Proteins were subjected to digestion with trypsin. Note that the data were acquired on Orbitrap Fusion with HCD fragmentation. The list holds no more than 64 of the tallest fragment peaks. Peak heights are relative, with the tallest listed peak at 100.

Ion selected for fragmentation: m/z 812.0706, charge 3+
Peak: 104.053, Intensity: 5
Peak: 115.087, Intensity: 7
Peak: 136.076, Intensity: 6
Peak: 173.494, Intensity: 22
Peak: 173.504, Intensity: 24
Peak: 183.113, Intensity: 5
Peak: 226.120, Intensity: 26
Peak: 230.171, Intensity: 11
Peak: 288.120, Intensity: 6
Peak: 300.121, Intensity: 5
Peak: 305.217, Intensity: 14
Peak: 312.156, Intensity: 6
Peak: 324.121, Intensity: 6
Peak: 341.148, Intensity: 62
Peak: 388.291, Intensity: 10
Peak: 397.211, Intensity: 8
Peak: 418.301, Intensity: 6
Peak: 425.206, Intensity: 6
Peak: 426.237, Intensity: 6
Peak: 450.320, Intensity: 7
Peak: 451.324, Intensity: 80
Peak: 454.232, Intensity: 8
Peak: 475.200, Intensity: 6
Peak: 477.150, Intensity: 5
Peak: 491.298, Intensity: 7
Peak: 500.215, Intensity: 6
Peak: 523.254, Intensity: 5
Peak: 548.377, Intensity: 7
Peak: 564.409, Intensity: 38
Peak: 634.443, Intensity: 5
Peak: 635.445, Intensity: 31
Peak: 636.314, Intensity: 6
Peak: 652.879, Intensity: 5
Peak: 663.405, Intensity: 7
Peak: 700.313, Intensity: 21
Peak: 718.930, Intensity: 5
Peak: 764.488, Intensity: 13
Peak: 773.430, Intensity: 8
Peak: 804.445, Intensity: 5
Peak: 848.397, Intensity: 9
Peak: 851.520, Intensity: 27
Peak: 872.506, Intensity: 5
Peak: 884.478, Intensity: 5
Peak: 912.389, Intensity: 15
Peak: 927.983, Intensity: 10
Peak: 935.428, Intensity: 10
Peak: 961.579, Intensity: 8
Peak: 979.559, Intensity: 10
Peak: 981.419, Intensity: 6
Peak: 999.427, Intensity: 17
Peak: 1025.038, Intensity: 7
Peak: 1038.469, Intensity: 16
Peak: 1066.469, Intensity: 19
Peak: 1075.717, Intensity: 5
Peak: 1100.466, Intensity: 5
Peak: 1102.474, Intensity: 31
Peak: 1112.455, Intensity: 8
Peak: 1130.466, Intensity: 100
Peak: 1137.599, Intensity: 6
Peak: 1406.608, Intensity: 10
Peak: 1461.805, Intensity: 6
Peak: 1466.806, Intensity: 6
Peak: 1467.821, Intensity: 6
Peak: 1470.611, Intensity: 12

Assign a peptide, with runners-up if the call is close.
{"[Acetyl]-M[Oxidation]ERPQPDSMPQDLSEALK[TMTpro]": 0.99}

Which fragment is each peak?
104.053 -> immonium M, 226.120 -> internal PQ, 288.120 -> internal SEA, 300.121 -> internal PDS, 305.217 -> cleaved tag, 341.148 -> internal QPD, 451.324 -> y1+, 454.232 -> internal PQDL, 475.200 -> b3+, 500.215 -> b8++, 564.409 -> y2+, 635.445 -> y3+, 636.314 -> b5-CH4SO+, 652.879 -> y9++, 700.313 -> b5+, 764.488 -> y4+, 848.397 -> b7-CH4SO+, 851.520 -> y5+, 912.389 -> b7+, 935.428 -> b8-CH4SO+, 981.419 -> b8-H2O+, 999.427 -> b8+, 1066.469 -> b9-CH4SO+, 1102.474 -> a9+, 1112.455 -> b9-H2O+, 1130.466 -> b9+, 1406.608 -> b12-CH4SO+, 1470.611 -> b12+

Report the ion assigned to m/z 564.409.
The m/z 564.409 peak is y2+, meaning the last 2 residues (LK), charge 1+.

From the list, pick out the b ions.
b3, b5, b7, b8, b9 and b12.

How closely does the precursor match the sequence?
Theoretical m/z = 812.0686, thus error = +2.4 ppm.